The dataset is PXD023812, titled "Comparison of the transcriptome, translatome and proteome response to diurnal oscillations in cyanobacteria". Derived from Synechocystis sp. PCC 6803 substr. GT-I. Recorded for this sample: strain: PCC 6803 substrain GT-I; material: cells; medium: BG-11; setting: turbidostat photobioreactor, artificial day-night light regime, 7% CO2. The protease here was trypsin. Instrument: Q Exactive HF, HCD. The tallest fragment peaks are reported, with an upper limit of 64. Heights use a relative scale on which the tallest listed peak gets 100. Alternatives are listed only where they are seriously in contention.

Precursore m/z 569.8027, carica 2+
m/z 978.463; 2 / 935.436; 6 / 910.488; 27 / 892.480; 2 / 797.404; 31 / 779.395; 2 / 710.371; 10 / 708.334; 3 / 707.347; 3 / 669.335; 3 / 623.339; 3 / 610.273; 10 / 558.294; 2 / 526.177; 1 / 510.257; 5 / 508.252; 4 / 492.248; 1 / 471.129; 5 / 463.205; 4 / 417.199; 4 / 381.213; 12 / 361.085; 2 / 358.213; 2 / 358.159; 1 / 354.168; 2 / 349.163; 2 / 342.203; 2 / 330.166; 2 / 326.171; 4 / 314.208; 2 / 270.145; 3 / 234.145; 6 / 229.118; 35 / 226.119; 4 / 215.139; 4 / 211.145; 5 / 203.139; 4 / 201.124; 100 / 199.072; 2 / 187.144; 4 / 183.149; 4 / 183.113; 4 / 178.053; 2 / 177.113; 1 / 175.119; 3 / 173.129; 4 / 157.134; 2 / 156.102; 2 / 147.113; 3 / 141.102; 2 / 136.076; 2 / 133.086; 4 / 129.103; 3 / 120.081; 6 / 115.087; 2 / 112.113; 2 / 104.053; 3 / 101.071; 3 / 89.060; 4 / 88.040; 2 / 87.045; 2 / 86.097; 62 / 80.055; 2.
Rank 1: DILSSLEFSK, 0.99
Monoisotopic mass: 1137.5918 Da | Bonds covered: 8 of 9 | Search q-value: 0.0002 | Protein match: Slr0439 protein (slr0439, Q55127) | Position in protein: 232-241 | Measured neutral mass: 1137.591 Da
Annotation: 86.10 is Imm-L/I; 88.04 is a1; 120.08 is Imm-F; 129.10 is y1-H2O; 147.11 is y1; 201.12 is a2; 229.12 is b2; 234.15 is y2; 314.21 is a3; 330.17 is internal SLE; 342.20 is b3; 381.21 is y3; 417.20 is internal SSLE; 492.25 is y4-H2O; 510.26 is y4; 623.34 is y5; 710.37 is y6; 779.40 is y7-H2O; 797.40 is y7; 892.48 is y8-H2O; 910.49 is y8